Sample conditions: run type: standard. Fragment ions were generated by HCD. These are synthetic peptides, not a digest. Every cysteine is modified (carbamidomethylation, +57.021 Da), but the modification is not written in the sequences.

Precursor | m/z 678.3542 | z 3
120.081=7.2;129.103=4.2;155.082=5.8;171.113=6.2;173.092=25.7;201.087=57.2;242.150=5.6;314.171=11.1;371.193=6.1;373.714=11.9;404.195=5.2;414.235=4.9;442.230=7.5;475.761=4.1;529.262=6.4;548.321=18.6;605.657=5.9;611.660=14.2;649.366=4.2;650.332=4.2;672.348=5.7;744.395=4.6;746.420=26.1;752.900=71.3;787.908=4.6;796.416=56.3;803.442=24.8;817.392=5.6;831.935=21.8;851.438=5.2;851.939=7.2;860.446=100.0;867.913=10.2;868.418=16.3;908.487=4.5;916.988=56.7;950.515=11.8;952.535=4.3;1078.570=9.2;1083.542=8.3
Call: AELGASPNSKGAFGPTPLYR (99%)
Modified residues: none
Elemental formula: C91H141N25O28
Calculated mass: 2032.0378 Da
Error: +1.5 ppm
Measured neutral mass: 2032.041 Da
Identified fragments: immonium F at 120.081, int GP at 155.082, int LG at 171.113, a2 at 173.092, b2 at 201.087, int LGA at 242.150, b3 at 314.171, b4 at 371.193, y6++ at 373.714, a5 at 414.235, b5 at 442.230, y8++ at 475.761, b6 at 529.262, y4 at 548.321, y18+++ at 611.660, y5 at 649.366, precursor-H2O+++ at 672.348, y6 at 746.420, y14++ at 752.900, y15-NH3++ at 787.908, y15++ at 796.416, y7 at 803.442, y16++ at 831.935, y17-H2O++ at 851.438, y17-NH3++ at 851.939, y17++ at 860.446, y18++ at 916.988, y8 at 950.515, y10 at 1078.570, b12 at 1083.542